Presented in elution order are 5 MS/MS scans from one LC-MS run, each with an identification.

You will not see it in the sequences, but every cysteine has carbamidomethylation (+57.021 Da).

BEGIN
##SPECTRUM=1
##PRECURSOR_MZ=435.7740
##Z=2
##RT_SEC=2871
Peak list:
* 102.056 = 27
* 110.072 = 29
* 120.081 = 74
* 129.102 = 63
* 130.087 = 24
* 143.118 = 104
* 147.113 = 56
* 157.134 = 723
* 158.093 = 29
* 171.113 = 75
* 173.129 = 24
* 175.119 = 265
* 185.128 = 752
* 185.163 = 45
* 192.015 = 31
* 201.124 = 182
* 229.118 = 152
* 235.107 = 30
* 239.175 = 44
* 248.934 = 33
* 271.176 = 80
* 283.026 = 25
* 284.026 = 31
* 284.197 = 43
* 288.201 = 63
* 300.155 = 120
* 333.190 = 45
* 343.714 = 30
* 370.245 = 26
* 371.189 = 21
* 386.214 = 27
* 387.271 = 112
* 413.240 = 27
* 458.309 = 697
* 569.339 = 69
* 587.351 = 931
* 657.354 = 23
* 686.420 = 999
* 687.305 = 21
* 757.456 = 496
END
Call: LAVEAVLR
Reliability: high
Peak assignments: 175.12 y1; 288.20 y2; 387.27 y3; 458.31 y4; 587.35 y5; 686.42 y6; 343.71 y6(2+); 757.46 y7; 185.13 b2; 284.20 b3; 413.24 b4; 158.09 y1-NH3; 271.18 y2-NH3; 370.25 y3-NH3; 569.34 y5-H2O; 157.13 a2; 143.12 AV-CO internal; 171.11 AV internal; 201.12 VE-CO internal; 229.12 VE internal; 300.16 AVE internal; 371.19 AVEA internal; 102.06 imm. E

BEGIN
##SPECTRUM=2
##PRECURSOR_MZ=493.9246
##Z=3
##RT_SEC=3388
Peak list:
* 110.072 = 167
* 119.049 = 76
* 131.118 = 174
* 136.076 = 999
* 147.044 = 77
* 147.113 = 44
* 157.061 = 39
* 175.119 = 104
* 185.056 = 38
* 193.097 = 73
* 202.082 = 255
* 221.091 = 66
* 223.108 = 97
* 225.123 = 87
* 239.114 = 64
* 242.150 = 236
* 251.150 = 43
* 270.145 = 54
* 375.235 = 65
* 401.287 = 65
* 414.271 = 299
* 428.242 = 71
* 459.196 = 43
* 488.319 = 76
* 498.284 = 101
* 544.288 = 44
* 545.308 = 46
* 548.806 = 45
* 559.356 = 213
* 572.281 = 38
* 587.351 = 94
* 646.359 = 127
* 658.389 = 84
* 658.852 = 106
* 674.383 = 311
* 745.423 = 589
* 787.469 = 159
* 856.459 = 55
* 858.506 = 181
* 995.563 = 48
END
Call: YGYTHLSAGELLR
Reliability: high
Peak assignments: 175.12 y1; 401.29 y3; 587.35 y5; 658.39 y6; 745.42 y7; 858.51 y8; 995.56 y9; 498.28 y9(2+); 548.81 y10(2+); 658.85 y12(2+); 221.09 b2; 193.10 a2; 239.11 TH internal; 251.15 HL internal; 459.20 GYTH internal; 110.07 imm. H; 136.08 imm. Y
Likely interfering peptide: SNIDALLSR/2 at m/z 494.78, with 202.08 b2; 375.24 y3; 488.32 y4; 559.36 y5; 674.38 y6; 787.47 y7

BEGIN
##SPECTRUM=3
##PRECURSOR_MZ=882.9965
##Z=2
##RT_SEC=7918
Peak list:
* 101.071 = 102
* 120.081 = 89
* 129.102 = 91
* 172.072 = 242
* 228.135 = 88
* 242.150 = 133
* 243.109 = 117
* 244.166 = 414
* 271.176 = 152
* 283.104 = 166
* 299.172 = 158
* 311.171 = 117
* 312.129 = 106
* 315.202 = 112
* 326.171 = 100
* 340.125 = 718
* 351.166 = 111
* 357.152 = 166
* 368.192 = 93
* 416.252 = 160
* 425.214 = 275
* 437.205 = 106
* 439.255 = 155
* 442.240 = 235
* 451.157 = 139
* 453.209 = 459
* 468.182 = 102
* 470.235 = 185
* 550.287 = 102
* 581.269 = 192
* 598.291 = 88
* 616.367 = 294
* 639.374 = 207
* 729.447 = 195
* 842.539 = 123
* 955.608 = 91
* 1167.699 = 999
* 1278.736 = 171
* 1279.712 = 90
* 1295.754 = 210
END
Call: GNAGGIQPDLLISLTAPK
Reliability: high
Peak assignments: 244.17 y2; 315.20 y3; 416.25 y4; 616.37 y6; 729.45 y7; 842.54 y8; 955.61 y9; 1167.70 y11; 1295.75 y12; 172.07 b2; 243.11 b3; 357.15 b5; 470.24 b6; 598.29 b7; 129.10 y1-H2O; 1278.74 y12-NH3; 639.37 y12-H2O(2+); 283.10 b4-NH3; 340.13 b5-NH3; 453.21 b6-NH3; 581.27 b7-NH3; 442.24 a6; 228.14 GGI internal; 242.15 IQ internal; 299.17 GIQ internal; 326.17 PDL internal; 439.26 PDLL internal; 101.07 imm. Q

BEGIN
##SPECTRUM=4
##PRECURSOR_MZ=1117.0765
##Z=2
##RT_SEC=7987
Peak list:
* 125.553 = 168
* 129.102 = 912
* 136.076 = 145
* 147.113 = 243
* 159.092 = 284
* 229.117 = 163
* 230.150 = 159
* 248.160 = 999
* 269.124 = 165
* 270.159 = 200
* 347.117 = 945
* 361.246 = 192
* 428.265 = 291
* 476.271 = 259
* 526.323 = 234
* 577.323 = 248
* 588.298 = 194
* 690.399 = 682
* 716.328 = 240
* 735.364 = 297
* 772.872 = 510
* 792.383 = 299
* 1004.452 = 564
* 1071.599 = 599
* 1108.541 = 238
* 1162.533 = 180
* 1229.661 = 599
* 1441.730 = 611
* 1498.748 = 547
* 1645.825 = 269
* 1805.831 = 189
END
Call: KIWCFGPDGTGPNILTDITK
Reliability: fairly high
Peak assignments: 147.11 y1; 248.16 y2; 361.25 y3; 476.27 y4; 577.32 y5; 690.40 y6; 1071.60 y10; 1229.66 y12; 1441.73 y14; 1498.75 y15; 1645.83 y16; 428.27 b3; 588.30 b4; 735.36 b5; 792.38 b6; 1004.45 b8; 1162.53 b10; 129.10 y1-H2O; 230.15 y2-H2O; 1108.54 prec-NH3(2+); 229.12 DI internal; 269.12 GPN internal; 347.12 WC internal; 159.09 imm. W

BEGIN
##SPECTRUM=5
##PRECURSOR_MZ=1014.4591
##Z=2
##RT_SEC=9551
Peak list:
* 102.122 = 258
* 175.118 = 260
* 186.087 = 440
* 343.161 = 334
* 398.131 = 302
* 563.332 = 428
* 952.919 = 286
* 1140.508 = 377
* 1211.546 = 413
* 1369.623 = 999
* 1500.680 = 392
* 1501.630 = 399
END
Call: GQNDLMGTAEDFADQFLR
Reliability: fairly high
Peak assignments: 175.12 y1; 563.33 y4; 1211.55 y10; 1369.62 y12; 1500.68 y13; 186.09 b2; 398.13 b4-NH3; 343.16 NDL internal

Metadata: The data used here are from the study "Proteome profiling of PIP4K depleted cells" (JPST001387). Biological source: Homo sapiens. The study asks which proteins act downstream of the PIP4K lipid kinases, which are linked to growth, metabolism and genome integrity. PIP4K2A, PIP4K2B or both were depleted in U2OS osteosarcoma cells and whole proteomes were compared with controls by LC-MS/MS, in four groups of three replicates. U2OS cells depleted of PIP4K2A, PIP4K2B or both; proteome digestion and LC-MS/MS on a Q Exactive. Sample details: strain: U2OS; material: cells. Enzyme: trypsin. Acquired on Q Exactive.